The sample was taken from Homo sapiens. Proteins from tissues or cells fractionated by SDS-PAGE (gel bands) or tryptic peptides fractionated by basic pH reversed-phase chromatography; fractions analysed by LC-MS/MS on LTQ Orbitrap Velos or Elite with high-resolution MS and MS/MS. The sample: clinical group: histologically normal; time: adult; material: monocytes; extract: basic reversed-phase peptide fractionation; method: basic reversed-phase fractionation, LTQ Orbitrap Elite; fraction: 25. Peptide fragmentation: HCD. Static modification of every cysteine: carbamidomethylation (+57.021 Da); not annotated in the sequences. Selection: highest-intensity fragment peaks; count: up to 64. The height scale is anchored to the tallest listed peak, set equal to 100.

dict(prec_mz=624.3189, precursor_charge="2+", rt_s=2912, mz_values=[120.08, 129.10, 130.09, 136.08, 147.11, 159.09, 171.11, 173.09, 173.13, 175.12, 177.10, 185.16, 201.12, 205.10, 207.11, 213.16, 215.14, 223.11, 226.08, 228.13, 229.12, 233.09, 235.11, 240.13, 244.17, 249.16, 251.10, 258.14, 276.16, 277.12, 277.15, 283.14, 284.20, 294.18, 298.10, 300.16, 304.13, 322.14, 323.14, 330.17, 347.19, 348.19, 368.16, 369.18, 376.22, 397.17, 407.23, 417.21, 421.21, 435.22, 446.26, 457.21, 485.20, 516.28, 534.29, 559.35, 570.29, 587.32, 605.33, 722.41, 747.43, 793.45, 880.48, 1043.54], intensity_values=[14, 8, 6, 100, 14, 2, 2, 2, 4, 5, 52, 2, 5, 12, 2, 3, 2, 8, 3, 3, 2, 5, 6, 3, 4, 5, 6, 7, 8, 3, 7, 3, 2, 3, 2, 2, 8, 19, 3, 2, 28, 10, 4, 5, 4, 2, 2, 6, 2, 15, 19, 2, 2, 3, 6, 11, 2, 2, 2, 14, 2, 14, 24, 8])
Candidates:
* GFYSAYLVAEK (99%)
Modified residues: none | Elemental formula: C60H86N12O17 | Monoisotopic mass: 1246.6234 Da | Matched intensity: 84% | Observed mass: 1246.623 Da | Stretches of unproven order: G1-F2
Interpreted peaks:
147.11 y1
276.16 y2
347.19 y3
446.26 y4
559.35 y5
722.41 y6
793.45 y7
880.48 y8
1043.54 y9
205.10 b2
368.16 b3
129.10 y1-H2O
130.09 y1-NH3
258.14 y2-H2O
330.17 y3-NH3
177.10 a2
171.11 internal-VA
185.16 internal-LV-CO
207.11 internal-AY-CO
213.16 internal-LV
223.11 internal-YS-CO
233.09 internal-YS-H2O
235.11 internal-AY
249.16 internal-YL-CO
251.10 internal-YS
277.15 internal-YL
284.20 internal-LVA
300.16 internal-VAE
304.13 internal-YSA-H2O
322.14 internal-YSA
348.19 internal-AYL
376.22 internal-YLV
435.22 internal-SAYL
485.20 internal-YSAY
120.08 imm F
136.08 imm Y